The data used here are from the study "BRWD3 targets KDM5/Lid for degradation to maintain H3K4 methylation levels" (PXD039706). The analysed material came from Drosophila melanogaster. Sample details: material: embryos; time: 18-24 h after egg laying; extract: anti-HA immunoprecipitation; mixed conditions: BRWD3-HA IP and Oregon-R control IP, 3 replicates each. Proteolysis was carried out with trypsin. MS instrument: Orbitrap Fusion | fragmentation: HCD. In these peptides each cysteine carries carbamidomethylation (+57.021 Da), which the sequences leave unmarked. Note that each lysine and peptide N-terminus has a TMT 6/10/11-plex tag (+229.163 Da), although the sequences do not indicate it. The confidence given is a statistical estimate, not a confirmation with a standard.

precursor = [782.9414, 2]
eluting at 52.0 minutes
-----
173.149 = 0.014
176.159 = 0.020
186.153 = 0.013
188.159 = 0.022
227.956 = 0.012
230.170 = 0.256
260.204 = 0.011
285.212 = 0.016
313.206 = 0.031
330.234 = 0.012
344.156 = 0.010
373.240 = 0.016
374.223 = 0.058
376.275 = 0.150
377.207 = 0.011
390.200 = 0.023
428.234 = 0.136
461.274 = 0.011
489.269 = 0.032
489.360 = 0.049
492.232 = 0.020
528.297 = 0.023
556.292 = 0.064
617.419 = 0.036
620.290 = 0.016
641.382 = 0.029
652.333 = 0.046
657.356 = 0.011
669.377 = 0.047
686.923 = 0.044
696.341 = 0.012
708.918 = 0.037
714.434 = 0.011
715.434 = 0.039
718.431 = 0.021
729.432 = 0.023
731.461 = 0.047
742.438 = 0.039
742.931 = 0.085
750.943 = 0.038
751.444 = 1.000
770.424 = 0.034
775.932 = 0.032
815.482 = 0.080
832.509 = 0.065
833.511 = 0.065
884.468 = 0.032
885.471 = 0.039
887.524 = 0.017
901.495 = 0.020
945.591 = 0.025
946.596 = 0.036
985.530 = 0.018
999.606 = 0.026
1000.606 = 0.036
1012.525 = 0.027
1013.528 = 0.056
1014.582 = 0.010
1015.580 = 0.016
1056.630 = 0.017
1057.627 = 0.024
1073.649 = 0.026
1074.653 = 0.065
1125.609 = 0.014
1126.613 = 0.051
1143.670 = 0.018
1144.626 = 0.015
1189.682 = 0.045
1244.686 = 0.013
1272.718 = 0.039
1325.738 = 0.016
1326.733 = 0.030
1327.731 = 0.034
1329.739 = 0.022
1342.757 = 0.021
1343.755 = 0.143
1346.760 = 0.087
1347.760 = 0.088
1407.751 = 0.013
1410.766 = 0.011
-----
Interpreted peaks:
376.28	y1+ +K
489.36	y2+ +L
617.42	y3+ +Q
731.46	y4+ +N
832.51	y5+ +T
945.59	y6+ +L
1073.65	y7+ +Q
377.21	b1+ +M(ox)
492.23	b2+ +D
620.29	b3+ +Q
714.43	y4-NH3+
815.48	y5-NH3+
1056.63	y7-NH3+
428.23	b2-CH4SO+
556.29	b3-CH4SO+
669.38	b4-CH4SO+
770.42	b5-CH4SO+
884.47	b6-CH4SO+
1012.53	b7-CH4SO+
1125.61	b8-CH4SO+
750.94	p-CH4SO++
230.17	intact tag
833.51	y5+ M+1
Candidates, best first:
* M(ox)DQLTNQLK 90%
PTMs: oxidation on M1 | Monoisotopic mass: 1563.8696 Da | Matched intensity: 31% | Backbone bonds with an ion: 8 of 8 | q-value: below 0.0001 | Measured neutral mass: 1563.868 Da